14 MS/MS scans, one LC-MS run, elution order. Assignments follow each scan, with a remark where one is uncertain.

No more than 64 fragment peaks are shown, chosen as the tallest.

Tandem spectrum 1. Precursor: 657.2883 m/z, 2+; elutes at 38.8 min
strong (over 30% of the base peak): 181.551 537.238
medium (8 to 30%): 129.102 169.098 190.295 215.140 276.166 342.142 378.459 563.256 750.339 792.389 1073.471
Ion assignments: 537.238 (y4), 276.166 (b2 +KF), 563.256 (b5 +DDG), 129.102 (y1-H2O)
Peptide: KFDDGDVTEC(cam)K [65%]
Neutral mass: 1312.562 Da

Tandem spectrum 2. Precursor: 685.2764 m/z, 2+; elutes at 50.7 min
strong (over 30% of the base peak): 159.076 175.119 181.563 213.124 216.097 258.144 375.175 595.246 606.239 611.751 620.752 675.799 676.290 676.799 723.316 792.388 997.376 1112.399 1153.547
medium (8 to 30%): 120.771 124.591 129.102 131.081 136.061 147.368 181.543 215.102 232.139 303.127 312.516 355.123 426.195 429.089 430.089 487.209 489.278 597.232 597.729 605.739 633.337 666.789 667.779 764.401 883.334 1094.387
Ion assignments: 175.119 (y1 +R), 595.246 (y4 +DSW(diox)), 883.334 (y6 +C(cam)Q), 997.376 (y7 +N), 1112.399 (y8 +D), 606.239 (y9++ +V), 159.076 (b2 +SA), 258.144 (b3 +V), 487.209 (b5 +DN), 375.175 (y2-H2O), 1094.387 (y8-H2O), 597.232 (y9-H2O++), 597.729 (y9-NH3++), 131.081 (a2)
Peptide: SAVDNC(cam)QDSW(diox)R [85%]
Chemical formula: C53H80N18O23S
Intensity explained: 34%
Neutral mass: 1368.538 Da

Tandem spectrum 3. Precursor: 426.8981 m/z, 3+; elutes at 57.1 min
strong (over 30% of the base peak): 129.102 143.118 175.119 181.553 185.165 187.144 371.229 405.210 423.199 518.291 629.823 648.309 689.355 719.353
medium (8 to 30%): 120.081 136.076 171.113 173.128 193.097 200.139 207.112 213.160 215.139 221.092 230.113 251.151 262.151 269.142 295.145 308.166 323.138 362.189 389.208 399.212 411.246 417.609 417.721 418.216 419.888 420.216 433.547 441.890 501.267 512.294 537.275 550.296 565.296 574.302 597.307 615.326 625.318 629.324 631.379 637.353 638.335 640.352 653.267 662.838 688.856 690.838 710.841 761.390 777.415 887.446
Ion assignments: 175.119 (y1 +R), 405.210 (y3 +TE), 518.291 (y4 +L), 631.379 (y5 +L), 251.151 (b2 +IH), 423.199 (b3 +D(cam)), 648.309 (b5 +PQ), 761.390 (b6 +L), 501.267 (y4-NH3), 574.302 (y9-H2O++)
Peptide: IHD(cam)PQLLTER [35%]; or IH(cam)DPQLLTER [30%]; or (cam)-IHDPQLLTER [20%]
Neutral mass: 1277.672 Da

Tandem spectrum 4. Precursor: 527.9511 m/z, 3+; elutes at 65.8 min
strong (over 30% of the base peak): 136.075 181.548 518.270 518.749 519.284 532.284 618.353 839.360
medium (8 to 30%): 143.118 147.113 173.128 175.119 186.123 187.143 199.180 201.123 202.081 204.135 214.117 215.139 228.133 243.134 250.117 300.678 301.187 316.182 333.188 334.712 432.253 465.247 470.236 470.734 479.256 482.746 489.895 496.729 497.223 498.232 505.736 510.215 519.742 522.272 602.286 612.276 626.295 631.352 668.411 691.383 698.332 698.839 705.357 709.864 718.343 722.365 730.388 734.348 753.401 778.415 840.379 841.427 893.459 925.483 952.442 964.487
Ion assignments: 175.119 (y1 +R), 333.188 (y3 +TG), 432.253 (y4 +V), 519.284 (y5 +S), 618.353 (y6 +V), 202.081 (b2 +SN), 730.388 (b7), 893.459 (b8 +Y), 964.487 (b9 +A), 482.746 (b9++), 532.284 (b10++ +V), 300.678 (y6-H2O++), 522.272 (parent-NH3+++), 136.075 (Y immonium)
Peptide: SNFKPGVYAVSVTGR [99%]
Chemical formula: C71H112N20O21
Intensity explained: 32%
Neutral mass: 1580.831 Da
Specificity: one end was not made by the enzyme

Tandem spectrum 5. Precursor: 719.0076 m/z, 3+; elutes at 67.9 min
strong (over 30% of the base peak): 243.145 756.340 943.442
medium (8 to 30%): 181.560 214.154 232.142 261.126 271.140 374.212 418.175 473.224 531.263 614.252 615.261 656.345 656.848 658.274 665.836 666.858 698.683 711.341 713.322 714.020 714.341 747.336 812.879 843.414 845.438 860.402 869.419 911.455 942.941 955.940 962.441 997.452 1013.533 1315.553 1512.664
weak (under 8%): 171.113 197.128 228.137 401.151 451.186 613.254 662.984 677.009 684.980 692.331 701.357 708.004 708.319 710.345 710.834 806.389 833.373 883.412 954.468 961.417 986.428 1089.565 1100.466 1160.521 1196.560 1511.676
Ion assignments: 1100.466 (y10), 1315.553 (y13 +GSA), 658.274 (y13++), 1511.676 (y15 +PV), 756.340 (y15++), 812.879 (y16++ +L), 869.419 (y17++ +L), 942.941 (y18++ +M(ox)), 271.140 (b2 +(cam)-NV), 418.175 (b3 +M(ox)), 531.263 (b4 +L), 883.412 (b17++), 747.336 (y15-H2O++), 401.151 (b3-NH3), 243.145 (a2), 713.322 (parent-NH3+++), 197.128 (PV internal), 261.126 (M(ox)L internal), 374.212 (M(ox)LL internal)
Peptide: (cam)-NVM(ox)LLPVGSADDGAHSQNEK [35%]
Neutral mass: 2154.001 Da

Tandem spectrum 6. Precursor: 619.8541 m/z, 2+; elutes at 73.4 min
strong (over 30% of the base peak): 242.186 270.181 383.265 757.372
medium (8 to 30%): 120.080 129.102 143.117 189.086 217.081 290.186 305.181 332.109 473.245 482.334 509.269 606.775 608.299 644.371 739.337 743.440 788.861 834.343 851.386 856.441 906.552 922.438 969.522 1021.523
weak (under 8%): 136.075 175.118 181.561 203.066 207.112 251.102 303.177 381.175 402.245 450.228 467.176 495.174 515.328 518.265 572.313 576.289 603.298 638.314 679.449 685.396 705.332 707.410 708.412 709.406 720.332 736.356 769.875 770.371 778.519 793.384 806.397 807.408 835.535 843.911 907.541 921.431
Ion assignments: 603.298 (y5), 757.372 (y7 +PG), 856.441 (y8 +V), 969.522 (y9 +L), 270.181 (b2 +(cam)-VL), 383.265 (b3 +L), 482.334 (b4 +V), 129.102 (a1), 242.186 (a2), 381.175 (PGPE internal), 509.269 (PGPEK internal), 638.314 (PGPEKE internal)
Peptide: (cam)-VLLVPGPEKET [35%]
Neutral mass: 1237.694 Da

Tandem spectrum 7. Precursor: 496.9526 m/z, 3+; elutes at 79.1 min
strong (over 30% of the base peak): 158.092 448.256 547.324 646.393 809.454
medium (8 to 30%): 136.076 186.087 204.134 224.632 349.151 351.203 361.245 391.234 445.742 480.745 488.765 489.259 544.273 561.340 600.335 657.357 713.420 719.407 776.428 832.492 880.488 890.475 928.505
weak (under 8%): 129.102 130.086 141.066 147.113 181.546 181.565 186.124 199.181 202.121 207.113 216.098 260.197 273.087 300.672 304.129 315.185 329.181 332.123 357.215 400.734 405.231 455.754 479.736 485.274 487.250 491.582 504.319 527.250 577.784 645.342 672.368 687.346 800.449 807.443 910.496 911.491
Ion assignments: nothing assigned
Peptide: none found
Neutral mass: 1487.836 Da

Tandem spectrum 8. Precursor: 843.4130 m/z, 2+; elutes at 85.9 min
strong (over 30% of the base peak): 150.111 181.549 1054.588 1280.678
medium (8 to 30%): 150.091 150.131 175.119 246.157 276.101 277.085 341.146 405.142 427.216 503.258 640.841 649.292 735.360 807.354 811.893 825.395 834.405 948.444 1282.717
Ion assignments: 175.119 (y1 +R), 246.157 (y2 +A), 503.258 (y4 +QE), 1054.588 (y9), 1280.678 (y11 +PE), 640.841 (y11++), 276.101 (b3 +GAM(ox)), 405.142 (b4 +E), 341.146 (b4-CH4SO), 834.405 (parent-NH3++)
Peptide: GAM(ox)EPEPEVLLQEAR picked at isotope +1 [85%]
Chemical formula: C71H117N19O26S
Intensity explained: 41%
Neutral mass: 1684.811 Da (M+1 peak)

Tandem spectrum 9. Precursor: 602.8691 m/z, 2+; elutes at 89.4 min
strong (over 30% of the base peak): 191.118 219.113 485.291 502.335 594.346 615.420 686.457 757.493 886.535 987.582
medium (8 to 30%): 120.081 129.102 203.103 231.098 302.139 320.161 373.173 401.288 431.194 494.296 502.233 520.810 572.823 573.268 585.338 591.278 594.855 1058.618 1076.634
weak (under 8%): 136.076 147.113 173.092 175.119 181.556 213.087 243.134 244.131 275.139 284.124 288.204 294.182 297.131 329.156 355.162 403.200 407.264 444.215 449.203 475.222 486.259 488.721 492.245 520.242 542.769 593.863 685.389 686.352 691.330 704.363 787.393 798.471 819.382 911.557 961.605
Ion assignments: 147.113 (y1 +K), 294.182 (y2 +F), 407.264 (y3 +L), 961.605 (y8), 1076.634 (y9 +D), 244.131 (b2 +KD), 685.389 (b6), 798.471 (b7 +I), 911.557 (b8 +L), 1058.618 (b9 +F), 129.102 (y1-H2O), 502.335 (y4-H2O), 520.810 (b9-H2O++), 593.863 (parent-H2O++), 120.081 (F immonium)
Peptide: KDTNLLILFK [65%]
Neutral mass: 1203.724 Da

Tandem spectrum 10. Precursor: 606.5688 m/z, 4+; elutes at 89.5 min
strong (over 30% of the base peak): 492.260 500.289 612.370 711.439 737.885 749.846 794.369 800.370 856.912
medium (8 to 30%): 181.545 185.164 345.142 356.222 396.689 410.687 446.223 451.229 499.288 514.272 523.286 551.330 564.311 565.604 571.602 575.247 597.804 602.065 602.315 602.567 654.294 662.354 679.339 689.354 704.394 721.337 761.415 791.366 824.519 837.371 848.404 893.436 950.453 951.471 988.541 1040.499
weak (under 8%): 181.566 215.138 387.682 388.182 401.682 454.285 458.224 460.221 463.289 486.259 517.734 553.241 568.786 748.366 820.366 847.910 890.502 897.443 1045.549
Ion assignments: 553.241 (y4), 654.294 (y5 +T), 721.337 (y12++), 749.846 (y13++ +G), 800.370 (y14++ +T), 856.912 (y15++ +L), 571.602 (y15+++), 499.288 (b5), 612.370 (b6 +I), 711.439 (b7 +V), 356.222 (b7++), 824.519 (b8 +L), 463.289 (b9++ +T), 662.354 (b19+++), 791.366 (y14-H2O++), 847.910 (y15-H2O++), 848.404 (y15-NH3++), 897.443 (y16-H2O++), 454.285 (b9-H2O++), 602.065 (parent-H2O++++), 602.315 (parent-NH3++++), 215.138 (LT internal), 602.567 (parent-NH3++++ M+1)
Peptide: KGDVVIVLTGWRPGSGFTNTM(diox)R [40%]
Neutral mass: 2422.246 Da

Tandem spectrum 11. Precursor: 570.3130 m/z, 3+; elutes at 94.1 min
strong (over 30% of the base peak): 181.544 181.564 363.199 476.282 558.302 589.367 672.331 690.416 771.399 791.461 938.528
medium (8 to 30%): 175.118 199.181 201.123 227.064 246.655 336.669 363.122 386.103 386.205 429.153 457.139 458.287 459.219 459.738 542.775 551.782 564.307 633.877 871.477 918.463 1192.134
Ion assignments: 175.118 (y1 +R), 363.199 (y3 +TS), 476.282 (y4 +L), 589.367 (y5 +I), 690.416 (y6 +T), 791.461 (y7 +T), 938.528 (y8 +F), 459.219 (b4), 672.331 (b6 +VN), 336.669 (b6++), 771.399 (b7 +V), 386.205 (b7++), 918.463 (b8 +F), 459.738 (b8++), 551.782 (b10-H2O++), 564.307 (parent-H2O+++)
Peptide: K(cam)GTDVNVFTTILTSR [35%]; or (cam)-KGTDVNVFTTILTSR [25%]; or KGTD(cam)VNVFTTILTSR [15%]
Neutral mass: 1707.917 Da

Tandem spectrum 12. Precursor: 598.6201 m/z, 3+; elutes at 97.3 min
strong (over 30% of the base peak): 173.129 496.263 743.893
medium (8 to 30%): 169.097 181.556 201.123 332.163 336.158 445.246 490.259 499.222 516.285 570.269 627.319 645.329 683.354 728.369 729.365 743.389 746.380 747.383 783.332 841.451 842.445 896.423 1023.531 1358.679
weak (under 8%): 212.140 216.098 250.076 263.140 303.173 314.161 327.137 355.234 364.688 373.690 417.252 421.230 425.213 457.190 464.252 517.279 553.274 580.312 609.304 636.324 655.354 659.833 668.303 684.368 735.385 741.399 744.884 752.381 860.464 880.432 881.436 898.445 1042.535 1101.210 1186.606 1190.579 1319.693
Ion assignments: 425.213 (y3 +YSR), 553.274 (y4 +Q), 668.303 (y5 +D), 783.332 (y6 +D), 896.423 (y7 +L), 457.190 (b3 +(cam)-FHD), 570.269 (b4 +L), 683.354 (b5 +L), 898.445 (b7 +SQ), 752.381 (b6-H2O), 880.432 (b7-H2O), 314.161 (a2)
Peptide: (cam)-FHDLLSQLDDQYSR [40%]; or FH(cam)DLLSQLDDQYSR [25%]; or FHD(cam)LLSQLDDQYSR [5%]
Neutral mass: 1792.838 Da

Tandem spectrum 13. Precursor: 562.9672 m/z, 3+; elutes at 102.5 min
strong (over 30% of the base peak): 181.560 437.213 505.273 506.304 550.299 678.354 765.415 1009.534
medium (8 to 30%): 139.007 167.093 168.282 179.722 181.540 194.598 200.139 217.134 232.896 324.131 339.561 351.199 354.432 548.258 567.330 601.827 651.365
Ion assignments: 651.365 (y5), 765.415 (y6 +N), 1009.534 (y8 +PF), 505.273 (y8++), 324.131 (b2 +(cam)-HE), 437.213 (b3 +L), 550.299 (b4 +L), 678.354 (b5 +Q), 167.093 (a1)
Peptide: (cam)-HELLQPFNVLYEK [60%]; or H(cam)ELLQPFNVLYEK [10%]; or HE(cam)LLQPFNVLYEK [5%]
Neutral mass: 1685.880 Da

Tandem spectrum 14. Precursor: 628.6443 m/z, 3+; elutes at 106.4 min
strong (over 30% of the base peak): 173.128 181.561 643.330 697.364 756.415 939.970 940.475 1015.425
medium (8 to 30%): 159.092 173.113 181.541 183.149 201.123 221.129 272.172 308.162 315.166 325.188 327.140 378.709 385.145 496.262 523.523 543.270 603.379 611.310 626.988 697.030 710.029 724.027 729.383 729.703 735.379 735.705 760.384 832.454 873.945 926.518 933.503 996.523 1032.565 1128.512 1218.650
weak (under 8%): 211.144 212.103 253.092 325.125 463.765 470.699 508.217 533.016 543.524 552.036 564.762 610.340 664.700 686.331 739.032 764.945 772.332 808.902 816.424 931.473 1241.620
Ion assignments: 272.172 (y2 +PR), 496.262 (y4 +SH), 643.330 (y5 +F), 756.415 (y6 +L), 378.709 (y6++), 926.518 (y8 +GI), 463.765 (y8++), 686.331 (y12++), 816.424 (y14++ +FL), 873.945 (y15++ +D), 253.092 (b2 +HD), 772.332 (b7), 1015.425 (b9 +WG), 508.217 (b9++), 1128.512 (b10 +I), 564.762 (b10++), 470.699 (b8-H2O++), 159.092 (W immonium)
Peptide: HDFLGDSWGILFSHPR [99%]
Chemical formula: C88H122N24O23
Intensity explained: 25%
Neutral mass: 1882.911 Da
Specificity: one end was not made by the enzyme

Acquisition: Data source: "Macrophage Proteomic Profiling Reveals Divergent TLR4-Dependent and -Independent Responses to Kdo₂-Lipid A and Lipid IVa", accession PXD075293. The sample was obtained from Mus musculus. Experimental condition: strain: immortalized bone-marrow-derived macrophages (iBMDM); material: cells; genotype: wild type; treatment: Pam3CSK4 priming then transfected Kdo2-lipid A (double stimulation); time: 6 h priming then 24 h transfection. Proteolytic enzyme: trypsin. How were the spectra acquired? On LTQ Orbitrap Elite, using HCD.